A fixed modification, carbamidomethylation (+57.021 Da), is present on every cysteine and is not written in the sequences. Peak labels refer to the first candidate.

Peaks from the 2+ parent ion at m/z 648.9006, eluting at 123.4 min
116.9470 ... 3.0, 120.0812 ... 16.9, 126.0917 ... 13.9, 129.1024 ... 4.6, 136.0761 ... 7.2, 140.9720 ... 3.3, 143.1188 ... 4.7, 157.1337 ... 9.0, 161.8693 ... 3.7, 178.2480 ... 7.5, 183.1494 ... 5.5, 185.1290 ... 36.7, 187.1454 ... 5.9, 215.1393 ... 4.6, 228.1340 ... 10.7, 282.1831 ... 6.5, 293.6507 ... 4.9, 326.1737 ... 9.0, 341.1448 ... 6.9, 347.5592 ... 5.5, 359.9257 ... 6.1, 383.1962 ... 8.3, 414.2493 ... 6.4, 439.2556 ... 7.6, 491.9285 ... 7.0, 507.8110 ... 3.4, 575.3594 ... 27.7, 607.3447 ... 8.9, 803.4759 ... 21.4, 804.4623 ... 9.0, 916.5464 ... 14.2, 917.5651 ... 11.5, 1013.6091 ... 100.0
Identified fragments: 575.3594 (y5), 803.4759 (y7 +DL), 916.5464 (y8 +L), 1013.6091 (y9 +P), 185.1290 (b2 +IA), 129.1024 (y1-H2O), 157.1337 (a2), 282.1831 (internal LPA), 326.1737 (internal PLD), 439.2556 (internal PLDL), 607.3447 (internal PLDLPA), 120.0812 (immonium F)
Interpretation: IAVPLDLPALFK
Conf.: strong
Other candidates: none
Formula: C64H105N13O15 | Neutral mass: 1295.787 Da

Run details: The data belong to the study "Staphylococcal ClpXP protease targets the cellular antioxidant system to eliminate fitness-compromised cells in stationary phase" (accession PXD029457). This one is from Staphylococcus aureus. The study asks how Staphylococcus aureus maintains population fitness in stationary phase after growth with excess glucose, proposing that acetate-induced protein damage triggers ClpXP-dependent cell death by degrading antioxidant capacity. Proteomes of a clpP mutant and wild type were compared in stationary phase, with three biological replicates per group. Protein cleavage by trypsin. Acquisition was done on Orbitrap Fusion Lumos.